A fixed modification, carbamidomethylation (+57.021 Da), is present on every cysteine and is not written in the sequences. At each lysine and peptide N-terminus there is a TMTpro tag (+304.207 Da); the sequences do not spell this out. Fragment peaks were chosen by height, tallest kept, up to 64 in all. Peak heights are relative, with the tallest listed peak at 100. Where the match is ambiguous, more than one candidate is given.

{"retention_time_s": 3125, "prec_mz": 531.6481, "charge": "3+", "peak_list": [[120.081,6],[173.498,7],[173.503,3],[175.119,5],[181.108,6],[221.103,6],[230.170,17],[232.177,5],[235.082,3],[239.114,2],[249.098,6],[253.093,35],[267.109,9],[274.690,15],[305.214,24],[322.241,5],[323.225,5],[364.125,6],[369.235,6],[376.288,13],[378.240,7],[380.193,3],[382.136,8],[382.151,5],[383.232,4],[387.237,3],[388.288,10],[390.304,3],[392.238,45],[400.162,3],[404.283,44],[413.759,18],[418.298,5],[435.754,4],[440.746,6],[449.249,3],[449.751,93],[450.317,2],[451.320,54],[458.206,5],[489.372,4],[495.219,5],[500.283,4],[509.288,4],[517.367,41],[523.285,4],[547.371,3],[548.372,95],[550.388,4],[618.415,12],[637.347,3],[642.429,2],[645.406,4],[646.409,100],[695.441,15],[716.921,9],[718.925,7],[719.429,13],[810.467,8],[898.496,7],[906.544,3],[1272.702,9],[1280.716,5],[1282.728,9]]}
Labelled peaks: [(120.081, "immonium F"), (239.114, "EH-CO internal"), (249.098, "EH-H2O internal"), (253.093, "HD internal"), (267.109, "EH internal"), (274.690, "y2++"), (305.214, "cleaved tag"), (364.125, "EHD-H2O internal"), (376.288, "a1"), (380.193, "LEH internal"), (382.136, "EHD internal"), (383.232, "b4-H2O++"), (392.238, "b4++"), (400.162, "HDF internal"), (404.283, "b1"), (440.746, "b5-H2O++"), (449.751, "b5++"), (451.320, "y1"), (489.372, "a2"), (495.219, "LEHD internal"), (517.367, "b2"), (523.285, "b6++"), (548.372, "y2"), (618.415, "a3"), (646.409, "b3"), (695.441, "y3"), (810.467, "y4"), (898.496, "b5")]
Candidate peptides: {"VLEHDFPK": 0.99}
Modified residues: only the fixed ones | Molecular formula: C62[13C]14H119N13[15N]4O19 | Precursor mass error: +0.3 ppm | Matched intensity: 76% | Cleavages seen: 7 of 7 | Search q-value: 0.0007

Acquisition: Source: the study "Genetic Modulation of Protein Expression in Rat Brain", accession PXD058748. The sample material stems from Rattus norvegicus. Conditions of this sample: material: whole brain. The proteins had been digested by trypsin. Note that the data were acquired on Orbitrap Fusion with HCD fragmentation.